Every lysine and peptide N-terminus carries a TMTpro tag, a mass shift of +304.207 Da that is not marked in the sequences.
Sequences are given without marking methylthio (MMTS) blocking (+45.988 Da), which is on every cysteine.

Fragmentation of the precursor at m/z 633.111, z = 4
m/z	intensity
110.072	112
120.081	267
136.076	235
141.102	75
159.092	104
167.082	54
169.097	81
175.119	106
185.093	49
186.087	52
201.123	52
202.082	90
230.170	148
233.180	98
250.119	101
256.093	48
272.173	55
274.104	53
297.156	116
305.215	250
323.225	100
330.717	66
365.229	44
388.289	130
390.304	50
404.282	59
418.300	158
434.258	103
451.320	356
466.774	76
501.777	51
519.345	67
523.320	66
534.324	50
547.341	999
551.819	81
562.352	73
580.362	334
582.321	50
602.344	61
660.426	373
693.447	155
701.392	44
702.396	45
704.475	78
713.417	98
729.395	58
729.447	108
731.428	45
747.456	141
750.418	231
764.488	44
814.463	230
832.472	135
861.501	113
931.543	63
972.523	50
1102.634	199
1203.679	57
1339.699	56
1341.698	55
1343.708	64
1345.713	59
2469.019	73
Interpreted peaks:
175.119  y1 +R
272.173  y2 +P
704.475  y3 +K
1102.634  y6 +PWD
551.819  y6++
1203.679  y7 +T
602.344  y7++
750.418  y10++ +PAQ
418.300  b1 +I
547.341  b2 +E
731.428  b4 +PS
832.472  b5 +T
931.543  b6 +V
713.417  b4-H2O
814.463  b5-H2O
390.304  a1
519.345  a2
297.156  int(PAQ)
159.092  imm W
305.215  intact tag
Top candidate: IEPSTVVPAQTPWDKPR, 99%
Chemical formula: C103[13C]14H187N25[15N]4O32; Monoisotopic mass: 2528.4248 Da; Share of listed intensity explained: 41%; Cleavages seen: 11 of 16; From protein: Presequence protease, mitochondrial (PITRM1, Q5JRX3); Protein positions: 291-307; Order taken from the database: P3-S4, P8-Q10, P12-D14

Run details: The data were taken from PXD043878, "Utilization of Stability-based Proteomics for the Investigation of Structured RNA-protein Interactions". Organism: Homo sapiens. Enzyme: trypsin. The peptide ions were fragmented by HCD; the mass spectrometer was Orbitrap Exploris 480.